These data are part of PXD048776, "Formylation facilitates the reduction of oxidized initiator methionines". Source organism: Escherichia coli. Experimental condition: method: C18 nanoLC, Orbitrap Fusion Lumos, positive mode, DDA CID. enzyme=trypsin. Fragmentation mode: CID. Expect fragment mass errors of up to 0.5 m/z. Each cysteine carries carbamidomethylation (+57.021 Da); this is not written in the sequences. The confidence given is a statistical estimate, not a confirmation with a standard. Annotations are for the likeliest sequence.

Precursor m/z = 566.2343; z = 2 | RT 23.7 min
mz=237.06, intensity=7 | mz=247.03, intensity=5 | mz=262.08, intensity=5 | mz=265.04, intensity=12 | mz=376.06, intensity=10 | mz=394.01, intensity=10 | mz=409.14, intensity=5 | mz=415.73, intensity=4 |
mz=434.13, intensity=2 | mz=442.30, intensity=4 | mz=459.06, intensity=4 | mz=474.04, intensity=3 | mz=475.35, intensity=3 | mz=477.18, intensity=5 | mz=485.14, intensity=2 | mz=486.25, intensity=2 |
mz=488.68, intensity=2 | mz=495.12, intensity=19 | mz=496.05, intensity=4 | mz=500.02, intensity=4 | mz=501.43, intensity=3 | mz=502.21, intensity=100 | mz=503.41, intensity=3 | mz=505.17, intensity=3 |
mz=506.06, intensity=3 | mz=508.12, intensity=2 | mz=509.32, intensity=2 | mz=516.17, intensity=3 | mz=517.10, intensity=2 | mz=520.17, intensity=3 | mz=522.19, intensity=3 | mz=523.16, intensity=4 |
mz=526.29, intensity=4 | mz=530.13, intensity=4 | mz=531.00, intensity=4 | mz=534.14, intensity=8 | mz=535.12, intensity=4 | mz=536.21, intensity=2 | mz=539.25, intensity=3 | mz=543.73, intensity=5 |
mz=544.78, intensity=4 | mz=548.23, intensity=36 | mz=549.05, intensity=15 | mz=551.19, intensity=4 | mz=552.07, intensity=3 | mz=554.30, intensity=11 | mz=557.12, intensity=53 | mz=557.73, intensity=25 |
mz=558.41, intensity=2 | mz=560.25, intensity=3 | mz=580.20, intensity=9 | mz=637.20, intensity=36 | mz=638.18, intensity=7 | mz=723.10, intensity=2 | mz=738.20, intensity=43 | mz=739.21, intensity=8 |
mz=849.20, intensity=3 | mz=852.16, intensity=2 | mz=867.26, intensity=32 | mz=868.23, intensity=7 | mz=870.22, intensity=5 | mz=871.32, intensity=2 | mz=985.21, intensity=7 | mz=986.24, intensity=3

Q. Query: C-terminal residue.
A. The residue is lysine (K).

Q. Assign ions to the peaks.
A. 262.08 y2+, 409.14 y3+, 523.16 y4+, 580.20 y5+, 637.20 y6+, 738.20 y7+, 867.26 y8+, 434.13 y8++, 265.04 b2+, 394.01 b3+, 495.12 b4+, 723.10 b7+, 870.22 b8+, 985.21 b9+, 505.17 y4-H2O+, 849.20 y8-H2O+, 247.03 b2-H2O+, 376.06 b3-H2O+, 534.14 b5-H2O+, 852.16 b8-H2O+, 237.06 a2+, 557.12 prec-H2O++, 496.05 b4+ isotope, 638.18 y6+ isotope, 739.21 y7+ isotope, 868.23 y8+ isotope, 871.32 b8+ isotope, 986.24 b9+ isotope

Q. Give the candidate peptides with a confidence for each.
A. M(diox)TETGGNFDK
ID confidence: 90%
Close rivals: -